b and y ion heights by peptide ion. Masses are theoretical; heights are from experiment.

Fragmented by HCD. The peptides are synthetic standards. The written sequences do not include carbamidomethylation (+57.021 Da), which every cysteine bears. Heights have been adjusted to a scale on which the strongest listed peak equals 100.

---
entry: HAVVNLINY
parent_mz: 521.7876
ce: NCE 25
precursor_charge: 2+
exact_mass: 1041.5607
mz_values: [182.08,209.10,261.15,296.12,308.17,317.69,374.23,407.24,409.21,431.25,521.28,522.29,634.37,636.34,747.45,861.49]
intensity_values: [21,3,1,67,5,18,16,6,3,2,34,8,100,1,76,18]
annotation: ["y1","b2","b5(2+)","y2","b3","b6(2+)","b7(2+)","b4","y3","b8(2+)","b5","y4","b6","y5","b7","b8"]

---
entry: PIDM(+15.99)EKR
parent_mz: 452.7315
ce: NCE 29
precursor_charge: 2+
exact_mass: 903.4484
mz_values: [175.12,211.14,303.21,404.21,694.32,807.40]
intensity_values: [51,14,10,12,100,29]
annotation: ["y1","b2","y2","y6(2+)","y5","y6"]

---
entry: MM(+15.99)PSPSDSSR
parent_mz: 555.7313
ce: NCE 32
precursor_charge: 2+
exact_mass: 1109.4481
mz_values: [175.12,262.15,279.08,324.65,349.18,368.17,416.69,463.17,490.21,551.24,648.29,735.33,832.38,979.41]
intensity_values: [2,1,15,6,7,1,9,1,3,2,17,4,100,1]
annotation: ["y1","y2","b2","y6(2+)","y3","y7(2+)","y8(2+)","b4","y9(2+)","y5","y6","y7","y8","y9"]

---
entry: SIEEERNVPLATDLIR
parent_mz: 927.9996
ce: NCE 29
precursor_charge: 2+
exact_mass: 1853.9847
mz_values: [175.12,330.17,401.29,617.36,634.38,688.40,698.90,744.35,763.42,858.40,898.54,957.46,997.60,1167.60,1454.71,1567.80,1680.88]
intensity_values: [49,10,100,8,44,8,82,18,51,7,81,39,16,12,85,15,33]
annotation: ["y1","b3","y3","y5","y11(2+)","y6","y12(2+)","b6","y13(2+)","b7","y8","b8","y9","b10","b13","b14","b15"]

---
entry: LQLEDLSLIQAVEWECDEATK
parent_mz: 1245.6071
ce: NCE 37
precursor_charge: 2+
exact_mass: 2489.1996
mz_values: [147.11,242.15,248.16,319.20,355.23,448.24,484.28,563.27,599.30,712.39,723.30,799.42,852.34,1038.42,1167.46,1266.53,1337.57,1465.63,1578.71]
intensity_values: [7,100,11,13,23,18,6,13,12,5,33,6,22,21,16,8,11,8,8]
annotation: ["y1","b2","y2","y3","b3","y4","b4","y5","b5","b6","y6","b7","y7","y8","y9","y10","y11","y12","y13"]

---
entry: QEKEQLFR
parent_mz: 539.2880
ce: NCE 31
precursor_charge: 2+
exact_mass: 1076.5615
mz_values: [175.12,258.11,322.19,410.74,435.27,475.26,515.25,563.33,692.37,820.47,903.46,949.51]
intensity_values: [41,11,33,40,35,5,6,76,100,84,3,11]
annotation: ["y1","b2","y2","y6(2+)","y3","y7(2+)","b4","y4","y5","y6","b7","y7"]